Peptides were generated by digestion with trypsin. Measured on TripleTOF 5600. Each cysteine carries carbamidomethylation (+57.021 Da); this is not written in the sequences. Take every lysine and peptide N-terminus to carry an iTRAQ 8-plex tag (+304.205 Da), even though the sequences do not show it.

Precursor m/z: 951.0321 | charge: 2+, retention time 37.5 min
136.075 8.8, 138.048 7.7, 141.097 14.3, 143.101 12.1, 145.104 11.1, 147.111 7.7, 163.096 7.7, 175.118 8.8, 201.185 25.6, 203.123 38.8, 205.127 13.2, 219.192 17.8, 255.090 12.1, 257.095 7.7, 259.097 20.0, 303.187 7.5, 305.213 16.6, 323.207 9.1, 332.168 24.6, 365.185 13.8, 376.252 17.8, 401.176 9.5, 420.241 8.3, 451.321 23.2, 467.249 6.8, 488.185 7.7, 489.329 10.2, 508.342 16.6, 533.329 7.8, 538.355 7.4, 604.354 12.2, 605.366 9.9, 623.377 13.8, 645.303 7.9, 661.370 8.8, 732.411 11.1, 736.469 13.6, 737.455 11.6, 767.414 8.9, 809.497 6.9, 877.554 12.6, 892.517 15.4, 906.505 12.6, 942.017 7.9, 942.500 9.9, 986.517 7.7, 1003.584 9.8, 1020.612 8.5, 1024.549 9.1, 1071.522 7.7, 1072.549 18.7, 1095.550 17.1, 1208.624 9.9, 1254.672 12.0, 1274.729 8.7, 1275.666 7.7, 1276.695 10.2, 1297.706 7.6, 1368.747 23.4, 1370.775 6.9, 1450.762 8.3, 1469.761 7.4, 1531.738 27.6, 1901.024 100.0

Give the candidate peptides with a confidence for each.
ALDQYEALLEK
Confidence: near certain, 99%

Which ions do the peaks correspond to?
m/z 451.321: y1
m/z 376.252: b1
m/z 1095.550: b7
m/z 305.213: tag ion
m/z 877.554: y5
m/z 604.354: b3
m/z 732.411: b4
m/z 489.329: b2
m/z 605.366: b3 isotope
m/z 1208.624: b8
m/z 136.075: Imm-Y
m/z 1450.762: b10
m/z 942.017: precursor-H2O^2+
m/z 1297.706: y8

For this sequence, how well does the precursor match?
The expected m/z is 951.0456, making the error -14.2 ppm.

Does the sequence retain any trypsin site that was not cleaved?
No.

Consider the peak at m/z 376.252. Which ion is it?
The peak at m/z 376.252 comes from b1, that is, the first residue (A), charge 1+.